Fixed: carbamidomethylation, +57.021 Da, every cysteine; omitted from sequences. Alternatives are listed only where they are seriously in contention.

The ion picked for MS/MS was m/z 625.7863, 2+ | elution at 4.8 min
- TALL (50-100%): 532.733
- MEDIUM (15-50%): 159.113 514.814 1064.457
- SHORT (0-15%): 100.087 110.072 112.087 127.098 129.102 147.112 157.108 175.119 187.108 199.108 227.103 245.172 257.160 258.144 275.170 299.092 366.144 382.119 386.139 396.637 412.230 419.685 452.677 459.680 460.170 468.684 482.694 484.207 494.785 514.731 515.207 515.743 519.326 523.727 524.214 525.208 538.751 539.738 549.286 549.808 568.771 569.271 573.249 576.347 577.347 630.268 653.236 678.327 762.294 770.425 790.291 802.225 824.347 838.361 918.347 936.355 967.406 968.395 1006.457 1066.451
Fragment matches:
ion	m/z
imm. H	110.072
y1-H2O	129.102
y1	147.112
a2	159.113
b2	187.108
PE-CO internal	199.108
PE internal	227.103
y2-H2O	257.160
y2-NH3	258.144
y2	275.170
y3	412.230
y6^2+	419.685
y7^2+	484.207
y8-H2O^2+	523.727
y8-NH3^2+	524.214
y8^2+	532.733
y4	549.286
PECEH internal	653.236
y5	678.327
PECEHH internal	790.291
y6	838.361
y7	967.406
y8	1064.457
Best match: SVPECEHHQK
How sure: 0.99
PTMs: only the fixed ones | Formula: C51H79N17O18S | Theoretical neutral mass: 1249.5510 Da | Intensity explained: 62% | Bonds covered: 8 of 9

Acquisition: Species sampled: Homo sapiens. Sample conditions: strain: SUP-B15; material: cells; extract: HLA class I bound peptides (immunoprecipitation); method: Q Exactive. Tandem mass spectra were obtained by HCD.